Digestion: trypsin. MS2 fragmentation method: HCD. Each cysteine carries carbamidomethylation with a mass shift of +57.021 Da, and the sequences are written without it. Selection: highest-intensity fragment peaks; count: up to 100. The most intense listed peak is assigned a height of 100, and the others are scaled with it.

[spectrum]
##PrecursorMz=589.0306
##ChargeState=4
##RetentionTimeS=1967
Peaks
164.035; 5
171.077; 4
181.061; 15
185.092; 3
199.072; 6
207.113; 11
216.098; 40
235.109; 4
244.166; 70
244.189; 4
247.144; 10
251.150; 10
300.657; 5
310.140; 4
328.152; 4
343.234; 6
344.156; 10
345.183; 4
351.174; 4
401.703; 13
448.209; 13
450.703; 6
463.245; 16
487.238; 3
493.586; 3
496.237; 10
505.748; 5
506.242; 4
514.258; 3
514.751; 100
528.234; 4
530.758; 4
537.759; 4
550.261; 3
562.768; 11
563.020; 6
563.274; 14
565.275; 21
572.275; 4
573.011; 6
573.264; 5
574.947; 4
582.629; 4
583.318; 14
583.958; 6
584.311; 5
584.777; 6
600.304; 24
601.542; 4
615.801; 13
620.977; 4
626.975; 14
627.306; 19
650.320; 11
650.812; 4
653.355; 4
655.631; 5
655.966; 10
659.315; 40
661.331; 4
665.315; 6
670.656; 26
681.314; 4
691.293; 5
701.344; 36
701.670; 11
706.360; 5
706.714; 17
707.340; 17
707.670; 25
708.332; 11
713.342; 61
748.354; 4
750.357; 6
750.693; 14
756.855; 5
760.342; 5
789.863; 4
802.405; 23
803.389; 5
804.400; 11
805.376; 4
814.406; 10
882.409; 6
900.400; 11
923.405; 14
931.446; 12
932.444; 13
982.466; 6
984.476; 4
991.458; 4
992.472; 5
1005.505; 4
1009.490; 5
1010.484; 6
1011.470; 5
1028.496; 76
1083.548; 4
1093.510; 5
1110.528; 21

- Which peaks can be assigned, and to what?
  514.751 y8 2+; 1028.496 y8; 713.342 y17 3+; 216.098 b2; 659.315 y11 2+; 670.656 y16 3+; 600.304 y4; 802.405 y6; 565.275 y9 2+; 627.306 y15 3+ isotope; 707.340 y12-NH3 2+; 463.245 y3; 923.405 b7; 626.975 y15 3+; 401.703 y6 2+; 615.801 y10 2+; 932.444 y7 isotope; 931.446 y7; 344.156 b3; 199.072 b2-NH3; 583.958 y14 3+; 584.777 prec-NH3 4+; 1010.484 y8-H2O; 300.657 y4 2+; 760.342 b6; 505.748 y8-H2O 2+; 1011.470 y8-NH3; 506.242 y8-NH3 2+; 310.140 int(TPE-H2O); 328.152 int(TPE)

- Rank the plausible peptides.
  SQQMERYLSTTPETTHCRK (near certain)

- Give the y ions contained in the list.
  y3, y4, y6, y7, y8, y9, y10, y11, y14, y15, y16 and y17.

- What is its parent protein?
  Zinc finger and BTB domain-containing protein 20 (ZBTB20, Q9HC78), residues 295 to 313.